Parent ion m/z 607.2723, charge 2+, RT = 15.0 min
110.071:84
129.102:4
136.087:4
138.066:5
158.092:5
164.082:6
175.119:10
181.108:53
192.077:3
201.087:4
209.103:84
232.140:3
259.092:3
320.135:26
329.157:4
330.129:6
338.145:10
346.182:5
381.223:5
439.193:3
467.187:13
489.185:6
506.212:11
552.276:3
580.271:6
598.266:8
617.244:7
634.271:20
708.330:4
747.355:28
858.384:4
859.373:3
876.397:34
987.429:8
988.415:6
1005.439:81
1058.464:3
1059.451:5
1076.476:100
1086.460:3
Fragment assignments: y1 175.119; y2 232.140; y3 346.182; y4 506.212; y5 634.271; y6 747.355; y7 876.397; y8 1005.439; y9 1076.476; b2 209.103; b3 338.145; b4 467.187; b5 580.271; b6 708.330; y1-NH3 158.092; y3-NH3 329.157; y4-NH3 489.185; y5-NH3 617.244; y7-H2O 858.384; y7-NH3 859.373; y8-H2O 987.429; y8-NH3 988.415; y9-H2O 1058.464; y9-NH3 1059.451; b3-H2O 320.135; a2 181.108; a4 439.193; a5 552.276; prec-H2O 2+ 598.266; int AE 201.087; int EE 259.092; int AEE 330.129; Imm-H 110.071
Ranked matches: {"HAEEIQC(cam)NGR": "99%"}
Molecular formula: C47H76N18O18S | Matched intensity: 96% | Source protein: Cysteine and glycine-rich protein 3 (CSRP3, P50461) | Protein positions: 19-28 | Neutral mass: 1212.530 Da | Order taken from the database: none

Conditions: The sample was prepared from Homo sapiens. Sample conditions: clinical group: histologically normal; time: adult; material: heart; extract: SDS-PAGE gel protein fractionation; method: gel fractionation, LTQ Orbitrap Elite; fraction: 18. How were the ions fragmented? By HCD.